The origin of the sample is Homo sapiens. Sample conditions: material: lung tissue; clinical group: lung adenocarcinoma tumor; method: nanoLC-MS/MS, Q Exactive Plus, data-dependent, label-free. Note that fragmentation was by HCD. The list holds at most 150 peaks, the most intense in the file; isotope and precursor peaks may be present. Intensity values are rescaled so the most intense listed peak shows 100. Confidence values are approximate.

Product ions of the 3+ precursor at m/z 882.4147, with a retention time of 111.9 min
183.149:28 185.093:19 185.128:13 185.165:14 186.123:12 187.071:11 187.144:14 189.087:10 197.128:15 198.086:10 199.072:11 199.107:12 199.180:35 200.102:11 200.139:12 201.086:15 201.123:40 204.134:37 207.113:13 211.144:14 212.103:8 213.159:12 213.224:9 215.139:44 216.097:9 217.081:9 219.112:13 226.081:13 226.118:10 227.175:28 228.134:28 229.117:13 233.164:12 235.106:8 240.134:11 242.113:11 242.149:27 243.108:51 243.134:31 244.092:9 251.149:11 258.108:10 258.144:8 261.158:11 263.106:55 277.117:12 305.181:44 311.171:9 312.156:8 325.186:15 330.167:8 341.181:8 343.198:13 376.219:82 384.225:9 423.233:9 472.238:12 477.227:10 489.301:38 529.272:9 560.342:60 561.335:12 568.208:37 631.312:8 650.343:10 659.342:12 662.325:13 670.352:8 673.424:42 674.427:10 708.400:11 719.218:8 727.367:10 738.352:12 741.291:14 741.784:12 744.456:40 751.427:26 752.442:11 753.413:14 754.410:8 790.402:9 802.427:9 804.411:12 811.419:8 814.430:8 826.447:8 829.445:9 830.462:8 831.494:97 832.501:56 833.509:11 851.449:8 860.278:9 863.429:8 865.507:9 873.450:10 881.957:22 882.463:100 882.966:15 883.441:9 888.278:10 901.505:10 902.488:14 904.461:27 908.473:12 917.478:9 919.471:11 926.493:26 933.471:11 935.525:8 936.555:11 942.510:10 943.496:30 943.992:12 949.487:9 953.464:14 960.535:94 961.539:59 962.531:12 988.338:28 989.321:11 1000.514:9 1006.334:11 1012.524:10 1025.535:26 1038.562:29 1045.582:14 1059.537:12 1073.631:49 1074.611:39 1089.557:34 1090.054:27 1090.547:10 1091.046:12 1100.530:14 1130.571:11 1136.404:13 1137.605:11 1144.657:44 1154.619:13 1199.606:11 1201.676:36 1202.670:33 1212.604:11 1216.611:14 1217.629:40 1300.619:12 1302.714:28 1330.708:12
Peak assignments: y2 (204.134); y3 (305.181); y4 (376.219); y5 (489.301); y6 (560.342); y7 (673.424); y8 (744.456); y9 (831.494); y10 (960.535); y11 (1073.631); y12 (1144.657); y13 (1201.676); y14 (1302.714); y2-H2O (186.123); internal-GAL (242.149); internal-LES-H2O (312.156); internal-LES (330.167); internal-TGAL (343.198); y7 M+1 (674.427); y9 M+1 (832.501); y9 M+2 (833.509); y10 M+1 (961.539); y13 M+1 (1202.670)
Match: QGAC[+57.0215]GSC[+57.0215]WTFSTTGALESAIAIATGK
Confidence: near certain, 99%
Other candidates: nothing close
Formula: C112H177N31O39S2 | Calculated mass: 2644.2261 Da | Share of listed intensity explained: 32% | Backbone bonds with an ion: 13 of 25 | Species: Homo sapiens | Precursor neutral mass: 2644.222 Da | Residues the ladder does not order: Q1-T12, G25-K26